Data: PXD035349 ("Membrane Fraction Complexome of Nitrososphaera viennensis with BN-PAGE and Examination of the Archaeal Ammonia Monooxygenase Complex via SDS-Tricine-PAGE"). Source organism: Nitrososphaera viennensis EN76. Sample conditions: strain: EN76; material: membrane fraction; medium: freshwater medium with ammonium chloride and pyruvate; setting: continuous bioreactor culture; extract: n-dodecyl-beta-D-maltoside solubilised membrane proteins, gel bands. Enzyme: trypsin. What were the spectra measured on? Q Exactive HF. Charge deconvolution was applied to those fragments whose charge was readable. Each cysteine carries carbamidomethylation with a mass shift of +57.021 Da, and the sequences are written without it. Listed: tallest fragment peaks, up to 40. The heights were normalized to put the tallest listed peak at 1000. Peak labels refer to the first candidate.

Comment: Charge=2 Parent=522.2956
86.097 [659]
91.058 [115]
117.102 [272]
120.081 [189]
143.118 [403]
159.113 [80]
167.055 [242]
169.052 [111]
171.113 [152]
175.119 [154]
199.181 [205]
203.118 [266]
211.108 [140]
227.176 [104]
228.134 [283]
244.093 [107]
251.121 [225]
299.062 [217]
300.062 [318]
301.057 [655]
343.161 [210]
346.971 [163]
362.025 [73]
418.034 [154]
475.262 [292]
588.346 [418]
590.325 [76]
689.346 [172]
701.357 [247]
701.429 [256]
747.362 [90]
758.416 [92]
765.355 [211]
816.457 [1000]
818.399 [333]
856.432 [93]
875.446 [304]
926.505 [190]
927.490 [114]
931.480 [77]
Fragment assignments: y1+ +R (175.119) | y4+ +AQT (475.262) | y5+ +L (588.346) | y6+ +I (701.429) | y7+ +D (816.457) | b2+ +VQ (228.134) | b3+ +D (343.161) | y8-H2O+ (926.505) | y8-NH3+ (927.490) | b2-NH3+ (211.108) | imm(L/I) (86.097)
Best match: VQDILAQTR, probability 99%
Theoretical neutral mass: 1042.5771 Da
Bonds covered: 5 of 8
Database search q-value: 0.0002
Source protein: Blue (type 1) copper domain-containing protein (NVIE_024190, A0A060HJE2)
Position in protein: 91-99
Protein's organism: Nitrososphaera viennensis
Stretches of unproven order: V1-Q2, A6-T8